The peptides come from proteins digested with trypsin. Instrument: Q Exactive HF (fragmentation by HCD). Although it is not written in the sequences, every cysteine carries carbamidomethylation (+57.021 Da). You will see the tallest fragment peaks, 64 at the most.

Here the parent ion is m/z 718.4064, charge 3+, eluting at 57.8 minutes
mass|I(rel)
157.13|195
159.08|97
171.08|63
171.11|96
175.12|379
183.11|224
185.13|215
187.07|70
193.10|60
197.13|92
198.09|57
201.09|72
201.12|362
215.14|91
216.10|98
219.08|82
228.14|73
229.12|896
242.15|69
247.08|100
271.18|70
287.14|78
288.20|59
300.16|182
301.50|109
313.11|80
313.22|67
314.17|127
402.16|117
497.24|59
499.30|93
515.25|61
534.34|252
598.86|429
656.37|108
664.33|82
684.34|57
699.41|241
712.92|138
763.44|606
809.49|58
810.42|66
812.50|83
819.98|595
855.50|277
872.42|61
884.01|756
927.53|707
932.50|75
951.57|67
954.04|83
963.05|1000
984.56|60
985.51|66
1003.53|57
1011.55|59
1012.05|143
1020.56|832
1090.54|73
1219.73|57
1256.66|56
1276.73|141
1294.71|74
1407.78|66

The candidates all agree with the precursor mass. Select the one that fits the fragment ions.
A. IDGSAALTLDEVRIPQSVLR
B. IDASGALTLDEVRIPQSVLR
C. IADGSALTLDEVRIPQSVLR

(B)
Matched fragment ions of the b and y series: 15 for A, 18 for B and 16 for C.

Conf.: 0.99
Annotation: 175.12 is y1, 288.20 is y2, 699.41 is y6, 812.50 is y7, 534.34 is y9^2+, 598.86 is y10^2+, 656.37 is y11^2+, 712.92 is y12^2+, 763.44 is y13^2+, 819.98 is y14^2+, 855.50 is y15^2+, 884.01 is y16^2+, 927.53 is y17^2+, 963.05 is y18^2+, 1020.56 is y19^2+, 229.12 is b2, 300.16 is b3, 515.25 is b6, 271.18 is y2-NH3, 951.57 is y8-NH3, 1294.71 is y11-NH3, 954.04 is y18-H2O^2+, 1011.55 is y19-H2O^2+, 1012.05 is y19-NH3^2+, 497.24 is b6-H2O, 201.12 is a2, 157.13 is int. AL-CO, 159.08 is int. AS, 185.13 is int. AL, 187.07 is int. DA, 197.13 is int. LT-H2O, 198.09 is int. QS-H2O, 215.14 is int. LT, 216.10 is int. QS, 242.15 is int. GAL, 287.14 is int. ASGA
Probably mixed in: VAGILTDAGVATVITSAATHER [z=3] - 171.11 is b2, 228.14 is b3, 684.34 is y6, 872.42 is y8, 985.51 is y9, 1256.66 is y12